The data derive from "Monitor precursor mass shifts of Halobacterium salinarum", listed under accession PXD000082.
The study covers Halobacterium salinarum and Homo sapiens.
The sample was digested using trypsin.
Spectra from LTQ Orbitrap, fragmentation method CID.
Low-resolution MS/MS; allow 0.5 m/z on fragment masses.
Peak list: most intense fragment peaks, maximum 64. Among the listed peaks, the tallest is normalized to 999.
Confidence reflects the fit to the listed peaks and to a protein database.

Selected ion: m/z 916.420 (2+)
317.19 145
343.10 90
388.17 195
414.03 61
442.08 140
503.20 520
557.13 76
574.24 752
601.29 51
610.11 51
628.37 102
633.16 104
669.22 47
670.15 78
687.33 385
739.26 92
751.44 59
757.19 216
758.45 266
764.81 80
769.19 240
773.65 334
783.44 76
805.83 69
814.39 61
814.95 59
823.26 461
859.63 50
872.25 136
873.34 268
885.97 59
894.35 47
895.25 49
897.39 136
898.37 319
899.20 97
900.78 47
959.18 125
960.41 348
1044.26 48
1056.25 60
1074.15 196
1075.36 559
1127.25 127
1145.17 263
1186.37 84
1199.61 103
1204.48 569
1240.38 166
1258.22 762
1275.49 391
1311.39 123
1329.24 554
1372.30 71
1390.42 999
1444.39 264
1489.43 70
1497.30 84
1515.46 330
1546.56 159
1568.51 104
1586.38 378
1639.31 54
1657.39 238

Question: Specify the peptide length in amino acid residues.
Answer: It has 19 residues.

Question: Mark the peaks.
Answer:
y3 317.19
b4 343.10
y4 388.17
a5 414.03
b5 442.08
y5 503.20
y6 574.24
b7-H2O 610.11
b7 628.37
y7-H2O 669.22
y7-NH3 670.15
y7 687.33
b8-H2O 739.26
b8 757.19
y8 758.45
y16-H2O(2+) 764.81
y16(2+) 773.65
y17-H2O(2+) 814.39
y17(2+) 823.26
b9 872.25
y9 873.34
b10 959.18
y10 960.41
b11-H2O 1056.25
b11 1074.15
y11 1075.36
b12-H2O 1127.25
b12 1145.17
y12-H2O 1186.37
y12 1204.48
b13-H2O 1240.38
b13 1258.22
y13 1275.49
b14-H2O 1311.39
b14 1329.24
y14-H2O 1372.30
y14 1390.42
b15 1444.39
y15 1489.43
b16-H2O 1497.30
b16 1515.46
y16 1546.56
b17-H2O 1568.51
b17 1586.38
b18 1657.39

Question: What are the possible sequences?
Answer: DAVGVDAEDSDALADAAAR, probability 99%

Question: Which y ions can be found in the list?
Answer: y3, y4, y5, y6, y7, y8, y9, y10, y11, y12, y13, y14, y15, y16 and y17.

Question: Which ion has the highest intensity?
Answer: m/z 1390.42 is identified as y14, representing the last 14 residues (DAEDSDALADAAAR), charge 1+.

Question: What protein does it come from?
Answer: Probable phosphoenolpyruvate synthase (ppsA, Q9HSA1, Halobacterium salinarum), residues 60 to 78.

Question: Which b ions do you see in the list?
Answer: b4, b5, b7, b8, b9, b10, b11, b12, b13, b14, b15, b16, b17 and b18.